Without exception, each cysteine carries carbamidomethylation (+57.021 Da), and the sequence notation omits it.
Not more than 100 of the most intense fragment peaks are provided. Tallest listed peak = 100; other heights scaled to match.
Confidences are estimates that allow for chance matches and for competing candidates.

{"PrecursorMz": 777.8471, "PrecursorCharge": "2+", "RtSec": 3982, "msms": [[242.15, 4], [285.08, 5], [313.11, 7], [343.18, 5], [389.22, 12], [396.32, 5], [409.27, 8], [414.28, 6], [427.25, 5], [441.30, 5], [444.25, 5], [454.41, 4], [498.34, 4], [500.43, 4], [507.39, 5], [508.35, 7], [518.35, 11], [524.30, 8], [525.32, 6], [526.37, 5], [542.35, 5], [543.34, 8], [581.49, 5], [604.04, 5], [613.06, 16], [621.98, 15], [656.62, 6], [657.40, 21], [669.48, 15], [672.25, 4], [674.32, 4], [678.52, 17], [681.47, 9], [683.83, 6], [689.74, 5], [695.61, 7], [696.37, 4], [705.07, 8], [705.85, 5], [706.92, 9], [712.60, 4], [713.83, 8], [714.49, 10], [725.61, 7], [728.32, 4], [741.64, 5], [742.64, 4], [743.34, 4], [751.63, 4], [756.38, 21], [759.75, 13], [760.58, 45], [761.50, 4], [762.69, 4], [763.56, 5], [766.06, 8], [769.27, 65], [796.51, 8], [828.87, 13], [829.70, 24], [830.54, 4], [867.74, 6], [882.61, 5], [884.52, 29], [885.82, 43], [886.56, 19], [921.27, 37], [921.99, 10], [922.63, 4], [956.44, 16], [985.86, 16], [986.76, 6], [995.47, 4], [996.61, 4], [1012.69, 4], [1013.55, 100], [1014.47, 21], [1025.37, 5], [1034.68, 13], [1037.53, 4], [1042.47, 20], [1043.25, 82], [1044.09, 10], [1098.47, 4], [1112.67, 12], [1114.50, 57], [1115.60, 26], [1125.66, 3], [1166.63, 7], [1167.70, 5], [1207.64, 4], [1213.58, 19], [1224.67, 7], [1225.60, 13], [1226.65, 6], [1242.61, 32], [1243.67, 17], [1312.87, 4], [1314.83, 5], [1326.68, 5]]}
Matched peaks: y2 at 242.15; y3 at 389.22; y4 at 518.35; y5 at 681.47; y6 at 796.51; y7 at 956.44; y8 at 1013.55; y9 at 1114.50; y10 at 1242.61; y10++ at 621.98; y11++ at 678.52; y12++ at 713.83; b4 at 313.11; b5 at 441.30; b6 at 542.35; b10 at 1037.53; b11 at 1166.63; y8-H2O at 995.47; y10-H2O at 1224.67; y10-NH3 at 1225.60; y10-H2O++ at 613.06; y11-H2O++ at 669.48; y12-H2O++ at 705.07; b6-H2O at 524.30; b7-H2O at 581.49; p-H2O++ at 769.27; y8 isotope at 1014.47; y9 isotope at 1115.60; b11 isotope at 1167.70; y10-NH3 isotope at 1226.65; y10 isotope at 1243.67
Candidates:
* GAAIQTGCDYEFGR(+10) | high, 99%
Formula: C59[13C]6H97N15[15N]4O23S | Precursor mass error: -0.7 ppm | Matched intensity: 43% | Backbone bonds with an ion: 11 of 13 | Neutral mass: 1553.680 Da | Stretches of unproven order: G1-A2, G13-R14

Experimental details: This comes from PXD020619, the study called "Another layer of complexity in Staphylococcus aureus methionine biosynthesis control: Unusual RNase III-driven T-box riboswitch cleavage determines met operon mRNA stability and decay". The material is from Staphylococcus aureus subsp. aureus str. Newman. Digestion protease: trypsin. Dissociation method: CID. Fragment tolerance: 0.5 m/z.